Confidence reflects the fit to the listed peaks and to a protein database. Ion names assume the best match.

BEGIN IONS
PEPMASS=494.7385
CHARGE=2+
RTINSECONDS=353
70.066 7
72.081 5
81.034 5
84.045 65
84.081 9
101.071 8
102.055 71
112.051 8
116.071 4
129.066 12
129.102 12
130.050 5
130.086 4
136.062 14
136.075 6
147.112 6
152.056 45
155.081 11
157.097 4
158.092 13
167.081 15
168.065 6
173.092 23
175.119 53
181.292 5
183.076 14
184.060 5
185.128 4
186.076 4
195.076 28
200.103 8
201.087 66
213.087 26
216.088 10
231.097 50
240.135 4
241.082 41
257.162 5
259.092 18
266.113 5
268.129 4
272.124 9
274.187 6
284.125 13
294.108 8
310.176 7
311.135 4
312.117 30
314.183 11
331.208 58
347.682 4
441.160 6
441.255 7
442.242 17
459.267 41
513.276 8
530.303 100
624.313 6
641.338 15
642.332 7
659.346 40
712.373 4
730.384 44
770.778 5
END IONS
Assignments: 530.303 y5; 102.055 a1; 201.087 internal-EA; 84.045 imm. E-H2O; 331.208 y3; 175.119 y1; 231.097 a2; 730.384 y7; 241.082 b2-H2O; 459.267 y4; 659.346 y6; 312.117 b3-H2O; 173.092 internal-EA-CO; 259.092 b2; 442.242 y4-NH3; 641.338 y6-H2O; 183.076 internal-EA-H2O; 158.092 y1-NH3; 129.102 internal-GV-CO; 314.183 y3-NH3; 272.124 internal-AEA; 101.071 imm. Q; 200.103 internal-AQ; 513.276 y5-NH3; 441.255 y4-H2O; 441.160 b4-H2O; 274.187 y2; 257.162 y2-NH3; 72.081 imm. V; 712.373 y7-H2O; 157.097 internal-GV
Suggested sequence: EEAEAQGVR
Estimated confidence: firm, 99%
Molecular formula: C39H65N13O17
Monoisotopic mass: 987.4621 Da
Error: +0.3 ppm
Intensity explained: 74%
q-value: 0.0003
Protein: Hepatoma-derived growth factor (Hdgf, P51859)
Position in protein: 224-232
Taxon: Mus musculus
Measured neutral mass: 987.462 Da
Residues the ladder does not order: none

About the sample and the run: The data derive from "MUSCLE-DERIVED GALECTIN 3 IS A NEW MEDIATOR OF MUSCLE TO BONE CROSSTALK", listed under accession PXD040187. Sample from Mus musculus. Digestion: trypsin. Acquired on Q Exactive.